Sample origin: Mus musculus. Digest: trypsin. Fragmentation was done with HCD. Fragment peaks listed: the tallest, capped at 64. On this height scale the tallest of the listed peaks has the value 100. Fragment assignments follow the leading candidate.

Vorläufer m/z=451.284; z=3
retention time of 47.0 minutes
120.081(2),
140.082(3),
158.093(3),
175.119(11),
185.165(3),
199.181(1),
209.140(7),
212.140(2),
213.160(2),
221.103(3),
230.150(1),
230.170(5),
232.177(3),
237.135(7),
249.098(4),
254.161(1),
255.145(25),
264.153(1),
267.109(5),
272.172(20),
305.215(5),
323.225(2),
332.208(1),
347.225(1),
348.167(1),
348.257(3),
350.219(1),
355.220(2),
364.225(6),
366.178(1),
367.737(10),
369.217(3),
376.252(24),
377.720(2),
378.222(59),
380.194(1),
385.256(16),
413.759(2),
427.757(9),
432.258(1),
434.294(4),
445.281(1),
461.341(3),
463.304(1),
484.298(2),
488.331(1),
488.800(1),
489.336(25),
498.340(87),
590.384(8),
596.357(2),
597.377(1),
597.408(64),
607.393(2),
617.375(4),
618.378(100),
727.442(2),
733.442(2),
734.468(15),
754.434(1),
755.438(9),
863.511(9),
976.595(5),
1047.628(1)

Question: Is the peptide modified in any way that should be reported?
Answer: Yes (a TMTpro tag on the N-terminus).

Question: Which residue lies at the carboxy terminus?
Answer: Arginine, i.e. R.

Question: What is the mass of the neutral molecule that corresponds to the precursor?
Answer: The neutral mass is 1350.830 Da, from (m/z − 1.00728) × 3.

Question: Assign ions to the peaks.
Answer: 175.12 y1 +R, 272.17 y2 +P, 385.26 y3 +I, 498.34 y4 +I, 597.41 y5 +V, 734.47 y6 +H, 367.74 y6^2, 863.51 y7 +E, 432.26 y7^2, 976.60 y8 +I, 488.80 y8^2, 376.25 b1 +[TMTpro]-A, 489.34 b2 +I, 618.38 b3 +E, 755.44 b4 +H, 378.22 b4^2, 427.76 b5^2 +V, 484.30 b6^2 +I, 158.09 y1-17, 254.16 y2-18, 255.15 y2-17, 369.22 b4-18^2, 348.26 a1, 461.34 a2, 590.38 a3, 727.44 a4, 445.28 precursor-18^3, 185.17 VI-28 internal, 209.14 HV-28 internal, 213.16 VI internal, 237.14 HV internal, 249.10 EH-18 internal, 267.11 EH internal, 348.17 EHV-18 internal, 350.22 HVI internal, 366.18 EHV internal, 380.19 IEH internal, 463.30 HVII internal, 305.22 intact tag

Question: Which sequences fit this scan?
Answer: [TMTpro]-AIEHVIIPR (0.99)